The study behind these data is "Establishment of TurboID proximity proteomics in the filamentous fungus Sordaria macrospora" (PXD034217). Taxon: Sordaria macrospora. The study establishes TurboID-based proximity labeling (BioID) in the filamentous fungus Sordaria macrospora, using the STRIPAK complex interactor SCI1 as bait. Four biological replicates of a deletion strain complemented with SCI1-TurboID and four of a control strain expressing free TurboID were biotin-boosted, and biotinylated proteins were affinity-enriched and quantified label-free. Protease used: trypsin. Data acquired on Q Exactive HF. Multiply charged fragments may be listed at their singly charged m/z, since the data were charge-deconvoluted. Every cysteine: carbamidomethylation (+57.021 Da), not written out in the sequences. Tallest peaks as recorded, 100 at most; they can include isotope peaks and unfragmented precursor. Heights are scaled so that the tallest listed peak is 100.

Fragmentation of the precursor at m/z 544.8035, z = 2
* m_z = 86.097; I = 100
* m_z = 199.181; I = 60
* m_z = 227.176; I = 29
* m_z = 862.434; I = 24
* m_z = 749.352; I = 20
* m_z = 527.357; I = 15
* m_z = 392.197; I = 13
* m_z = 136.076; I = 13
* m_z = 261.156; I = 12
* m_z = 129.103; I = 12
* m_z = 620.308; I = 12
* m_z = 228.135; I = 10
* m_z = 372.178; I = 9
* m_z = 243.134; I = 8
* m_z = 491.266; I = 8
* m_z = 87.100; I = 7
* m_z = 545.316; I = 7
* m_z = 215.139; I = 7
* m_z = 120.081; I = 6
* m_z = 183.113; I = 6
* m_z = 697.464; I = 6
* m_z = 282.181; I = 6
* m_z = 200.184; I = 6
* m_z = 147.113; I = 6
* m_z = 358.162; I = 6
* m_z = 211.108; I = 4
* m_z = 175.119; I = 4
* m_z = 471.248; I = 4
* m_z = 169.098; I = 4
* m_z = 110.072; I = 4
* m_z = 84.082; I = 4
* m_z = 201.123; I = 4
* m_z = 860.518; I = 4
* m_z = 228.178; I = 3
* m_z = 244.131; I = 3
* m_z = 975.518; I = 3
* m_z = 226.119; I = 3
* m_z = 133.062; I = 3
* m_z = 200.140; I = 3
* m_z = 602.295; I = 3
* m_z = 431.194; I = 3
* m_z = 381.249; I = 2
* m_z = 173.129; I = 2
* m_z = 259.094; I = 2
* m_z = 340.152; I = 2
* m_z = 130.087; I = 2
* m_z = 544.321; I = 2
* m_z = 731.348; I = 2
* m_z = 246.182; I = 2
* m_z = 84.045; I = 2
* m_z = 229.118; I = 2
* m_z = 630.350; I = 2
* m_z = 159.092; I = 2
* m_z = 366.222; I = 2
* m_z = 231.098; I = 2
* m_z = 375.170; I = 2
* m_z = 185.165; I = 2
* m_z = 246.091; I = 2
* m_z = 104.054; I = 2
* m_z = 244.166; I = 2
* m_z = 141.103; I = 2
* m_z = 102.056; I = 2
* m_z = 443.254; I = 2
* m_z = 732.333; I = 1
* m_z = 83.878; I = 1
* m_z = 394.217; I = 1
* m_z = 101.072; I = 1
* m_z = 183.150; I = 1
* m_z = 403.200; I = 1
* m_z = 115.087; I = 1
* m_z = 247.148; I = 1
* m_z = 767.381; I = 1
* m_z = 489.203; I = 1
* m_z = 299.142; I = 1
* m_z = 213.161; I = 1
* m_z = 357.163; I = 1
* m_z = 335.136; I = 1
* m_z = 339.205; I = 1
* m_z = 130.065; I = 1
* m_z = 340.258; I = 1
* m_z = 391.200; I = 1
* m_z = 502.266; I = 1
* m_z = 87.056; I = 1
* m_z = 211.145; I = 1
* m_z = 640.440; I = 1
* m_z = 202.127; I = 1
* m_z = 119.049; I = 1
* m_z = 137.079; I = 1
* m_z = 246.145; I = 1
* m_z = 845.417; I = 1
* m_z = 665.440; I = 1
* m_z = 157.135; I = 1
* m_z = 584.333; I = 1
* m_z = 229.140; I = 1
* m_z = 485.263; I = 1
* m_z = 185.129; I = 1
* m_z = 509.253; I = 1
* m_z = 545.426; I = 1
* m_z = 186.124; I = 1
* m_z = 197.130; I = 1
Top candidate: LLIEEVMNK (99%)
Modified residues: none; Elemental formula: C48H85N11O15S; Calculated monoisotopic mass: 1087.5947 Da; Explained intensity: 73%; Bond coverage: 8 of 8; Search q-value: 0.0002; Measured neutral mass: 1087.592 Da; Order not fixed by the main ion series: none
Peaks accounted for:
| m/z | ion |
|---|---|
| 84.045 | immonium E-H2O |
| 84.082 | immonium K-NH3 |
| 86.097 | immonium L/I |
| 87.056 | immonium N |
| 87.100 | immonium L/I 13C |
| 102.056 | immonium E |
| 104.054 | immonium M |
| 129.103 | y1-H2O |
| 130.087 | y1-NH3 |
| 147.113 | y1 |
| 199.181 | a2 |
| 200.184 | a2 13C |
| 201.123 | internal EV-CO |
| 202.127 | internal EV-CO 13C |
| 211.108 | internal EV-H2O |
| 215.139 | internal IE-CO |
| 227.176 | b2 |
| 228.178 | b2 13C |
| 229.118 | internal EV |
| 231.098 | internal EE-CO |
| 243.134 | internal IE |
| 244.131 | y2-NH3 |
| 246.091 | internal MN |
| 259.094 | internal EE |
| 261.156 | y2 |
| 340.152 | internal EEV-H2O |
| 340.258 | b3 |
| 358.162 | internal EEV |
| 372.178 | internal IEE |
| 375.170 | y3-NH3 |
| 392.197 | y3 |
| 471.248 | internal IEEV |
| 485.263 | internal LIEE |
| 489.203 | internal EEVM |
| 491.266 | y4 |
| 602.295 | y5-H2O |
| 620.308 | y5 |
| 731.348 | y6-H2O |
| 749.352 | y6 |
| 862.434 | y7 |
| 975.518 | y8 |